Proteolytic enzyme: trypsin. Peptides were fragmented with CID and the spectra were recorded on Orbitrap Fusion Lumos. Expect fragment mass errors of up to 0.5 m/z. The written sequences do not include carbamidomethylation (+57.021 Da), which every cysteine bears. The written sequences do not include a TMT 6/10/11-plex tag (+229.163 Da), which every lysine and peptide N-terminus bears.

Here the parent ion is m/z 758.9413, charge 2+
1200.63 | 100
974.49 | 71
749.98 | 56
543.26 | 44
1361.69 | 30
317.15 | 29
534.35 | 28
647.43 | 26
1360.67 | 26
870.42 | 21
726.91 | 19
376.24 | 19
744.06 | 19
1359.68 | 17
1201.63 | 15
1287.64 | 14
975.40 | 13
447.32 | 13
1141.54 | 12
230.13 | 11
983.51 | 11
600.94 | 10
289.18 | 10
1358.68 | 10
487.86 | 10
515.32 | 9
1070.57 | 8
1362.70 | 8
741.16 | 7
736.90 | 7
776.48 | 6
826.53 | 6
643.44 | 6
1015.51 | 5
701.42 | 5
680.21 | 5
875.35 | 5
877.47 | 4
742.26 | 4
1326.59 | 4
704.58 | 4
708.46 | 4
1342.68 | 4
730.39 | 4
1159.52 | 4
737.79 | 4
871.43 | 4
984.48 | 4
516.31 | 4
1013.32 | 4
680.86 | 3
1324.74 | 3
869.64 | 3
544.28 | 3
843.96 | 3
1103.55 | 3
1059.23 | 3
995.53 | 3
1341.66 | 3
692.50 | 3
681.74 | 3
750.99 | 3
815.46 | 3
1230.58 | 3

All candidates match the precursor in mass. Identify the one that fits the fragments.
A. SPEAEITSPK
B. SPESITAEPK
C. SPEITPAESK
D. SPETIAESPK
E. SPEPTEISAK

Option E, SPEPTEISAK. Looking at matched b and y ions, we get 9 for A, 9 for B, 9 for C, 9 for D and 18 for E.

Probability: 0.99
Marked peaks: y1 at 376.24, y2 at 447.32, y3 at 534.35, y4 at 647.43, y5 at 776.48, y6 at 877.47, y7 at 974.49, y7²⁺ at 487.86, y8 at 1103.55, y9 at 1200.63, y9²⁺ at 600.94, b1 at 317.15, b3 at 543.26, b6 at 870.42, b7 at 983.51, b8 at 1070.57, b9 at 1141.54, a1 at 289.18, a3 at 515.32, prec-H2O²⁺ at 749.98, b3 M+1 at 544.28, b6 M+1 at 871.43, y7 M+1 at 975.40, b7 M+1 at 984.48, y9 M+1 at 1201.63